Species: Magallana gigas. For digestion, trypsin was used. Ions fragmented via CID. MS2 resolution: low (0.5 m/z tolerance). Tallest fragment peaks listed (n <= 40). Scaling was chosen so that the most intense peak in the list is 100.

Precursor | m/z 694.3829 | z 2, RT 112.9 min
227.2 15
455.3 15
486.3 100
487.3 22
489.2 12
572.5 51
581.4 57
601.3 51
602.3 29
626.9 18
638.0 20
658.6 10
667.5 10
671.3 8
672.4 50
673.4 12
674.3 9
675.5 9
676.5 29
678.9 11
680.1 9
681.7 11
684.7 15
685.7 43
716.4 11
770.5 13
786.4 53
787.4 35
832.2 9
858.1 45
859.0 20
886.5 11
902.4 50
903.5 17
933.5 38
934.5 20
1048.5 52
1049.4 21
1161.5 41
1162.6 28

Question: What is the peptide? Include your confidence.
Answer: {"ILLDFNADPTIR": 0.99}

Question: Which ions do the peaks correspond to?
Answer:
y4	486.3
y5	601.3
y6	672.4
y7	786.4
y8	933.5
y9	1048.5
y10	1161.5
y10++	581.4
y11++	638.0
b2	227.2
b4	455.3
b5	602.3
b6	716.4
b8	902.4
b7-NH3	770.5
p-H2O++	685.7
y4 isotope	487.3
y6 isotope	673.4
b8 isotope	903.5
y8 isotope	934.5
y9 isotope	1049.4
y10 isotope	1162.6

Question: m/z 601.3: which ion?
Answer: Peak m/z 601.3 -> y5: the last 5 residues (DPTIR), charge 1+.

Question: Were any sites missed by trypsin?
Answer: No, none.

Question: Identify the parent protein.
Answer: Ankyrin repeat and sterile alpha motif domain-containing protein 1B (A0A8W8NG89), residues 147 to 158 (other genes whose proteins hold it: 4).

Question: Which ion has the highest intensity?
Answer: The peak at m/z 486.3 comes from y4, that is, the last 4 residues (PTIR), charge 1+.